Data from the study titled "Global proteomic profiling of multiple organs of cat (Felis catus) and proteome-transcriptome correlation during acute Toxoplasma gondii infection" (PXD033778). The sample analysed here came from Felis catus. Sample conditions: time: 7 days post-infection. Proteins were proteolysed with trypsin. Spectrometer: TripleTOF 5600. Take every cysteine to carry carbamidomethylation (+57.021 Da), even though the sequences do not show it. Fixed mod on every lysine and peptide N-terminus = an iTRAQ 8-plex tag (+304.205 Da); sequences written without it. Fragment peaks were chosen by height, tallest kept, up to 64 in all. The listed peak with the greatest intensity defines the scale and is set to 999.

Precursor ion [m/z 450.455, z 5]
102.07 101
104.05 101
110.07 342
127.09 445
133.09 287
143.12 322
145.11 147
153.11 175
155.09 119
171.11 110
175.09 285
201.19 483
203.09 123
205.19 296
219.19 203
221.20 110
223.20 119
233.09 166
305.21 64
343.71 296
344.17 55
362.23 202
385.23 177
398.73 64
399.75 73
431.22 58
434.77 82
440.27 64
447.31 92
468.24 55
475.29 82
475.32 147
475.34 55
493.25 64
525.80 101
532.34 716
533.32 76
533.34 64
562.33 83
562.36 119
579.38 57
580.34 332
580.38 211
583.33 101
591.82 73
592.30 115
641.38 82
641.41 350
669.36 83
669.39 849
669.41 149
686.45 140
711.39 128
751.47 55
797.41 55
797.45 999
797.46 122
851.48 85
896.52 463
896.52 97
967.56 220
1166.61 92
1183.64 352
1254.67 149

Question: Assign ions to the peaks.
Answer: 104.05 = immonium M, 110.07 = immonium H, 143.12 = int. LG-CO, 171.11 = int. LG, 362.23 = b1, 447.31 = a2, 475.32 = b2, 525.80 = b8-H2O^2, 532.34 = b3, 533.32 = y7^2, 562.36 = y2-H2O, 583.33 = b9-H2O^2, 669.39 = b4, 711.39 = y3, 797.45 = b5, 896.52 = b6, 967.56 = b7, 1166.61 = b9-NH3, 1183.64 = b9, 1254.67 = b10

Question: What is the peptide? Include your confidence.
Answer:
  GLGHQVATDALVAMEK	99%

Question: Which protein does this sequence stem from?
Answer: RNA-splicing ligase RtcB homolog (RTCB, A0ABI7ZBM5), residues 264 to 279.

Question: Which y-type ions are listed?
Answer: y3 and y7.